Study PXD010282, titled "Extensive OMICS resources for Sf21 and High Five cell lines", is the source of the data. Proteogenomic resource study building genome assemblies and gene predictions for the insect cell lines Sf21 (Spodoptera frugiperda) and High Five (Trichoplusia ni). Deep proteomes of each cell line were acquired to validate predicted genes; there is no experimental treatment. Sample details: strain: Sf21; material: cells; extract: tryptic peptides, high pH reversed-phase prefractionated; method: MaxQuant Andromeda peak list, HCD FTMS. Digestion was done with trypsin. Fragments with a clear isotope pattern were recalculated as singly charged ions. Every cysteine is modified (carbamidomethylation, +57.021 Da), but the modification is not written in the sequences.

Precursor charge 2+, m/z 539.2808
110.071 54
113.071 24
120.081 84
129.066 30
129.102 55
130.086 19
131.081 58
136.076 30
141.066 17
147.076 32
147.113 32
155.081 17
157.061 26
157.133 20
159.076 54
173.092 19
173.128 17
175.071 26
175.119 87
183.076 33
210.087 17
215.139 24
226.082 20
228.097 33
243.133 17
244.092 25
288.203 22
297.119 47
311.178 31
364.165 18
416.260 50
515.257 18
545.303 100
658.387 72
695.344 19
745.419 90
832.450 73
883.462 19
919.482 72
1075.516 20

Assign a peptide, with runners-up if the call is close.
ASSSSLEQLR
Confidence: very high

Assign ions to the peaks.
175.119 → y1
288.203 → y2
416.260 → y3
545.303 → y4
658.387 → y5
745.419 → y6
832.450 → y7
919.482 → y8
159.076 → b2
141.066 → b2-H2O
228.097 → b3-H2O
131.081 → a2
147.076 → int(SS-CO)
157.061 → int(SS-H2O)
175.071 → int(SS)
215.139 → int(LE-CO)
243.133 → int(LE)

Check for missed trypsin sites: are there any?
There are none.

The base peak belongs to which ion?
The annotation at m/z 545.303 is y4, which stands for the last 4 residues (EQLR), charge 1+.

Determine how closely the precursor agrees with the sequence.
+0.8 ppm, based on a calculated m/z of 539.2804.

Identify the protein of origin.
Dedicator of cytokinesis protein 7 isoform X1 (LOC118273235, A0A9R0EWG3, Spodoptera frugiperda), residues 423 to 432; it is shared, with other genes numbering 3.